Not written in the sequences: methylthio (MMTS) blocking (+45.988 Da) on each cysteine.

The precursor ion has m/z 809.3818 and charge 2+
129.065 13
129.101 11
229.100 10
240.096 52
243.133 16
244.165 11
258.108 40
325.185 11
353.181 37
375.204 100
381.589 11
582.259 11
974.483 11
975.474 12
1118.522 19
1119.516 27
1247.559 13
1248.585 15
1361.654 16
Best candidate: EQLEGSSGNNNIPMK
Confidence in the match: fairly confident, 90%
Lower-ranked matches: nothing close
PTMs: none
Monoisotopic mass: 1616.7464 Da
Precursor error: +1.6 ppm
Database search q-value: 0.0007
From protein: Eukaryotic initiation factor 4F subunit p150 (TIF4631, P39935)
Position in protein: 226-240
Order not shown by the fragments: E1-Q2, G5-I12, P13-K15
Explained peaks: 375.204 is y3, 1118.522 is y11, 1247.559 is y12, 258.108 is b2, 129.101 is y1-H2O, 240.096 is b2-H2O, 353.181 is b3-H2O, 229.100 is PM internal, 243.133 is LE internal, 325.185 is NIP internal

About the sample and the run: Sample species: Saccharomyces cerevisiae. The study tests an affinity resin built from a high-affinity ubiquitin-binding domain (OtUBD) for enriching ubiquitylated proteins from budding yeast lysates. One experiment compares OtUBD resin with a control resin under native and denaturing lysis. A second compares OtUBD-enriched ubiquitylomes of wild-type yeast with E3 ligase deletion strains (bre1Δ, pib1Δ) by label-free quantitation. Sample details: material: whole cell lysate, affinity pulldown eluate; medium: YPD; time: mid-exponential phase. Digest: trypsin. Spectra from Q Exactive.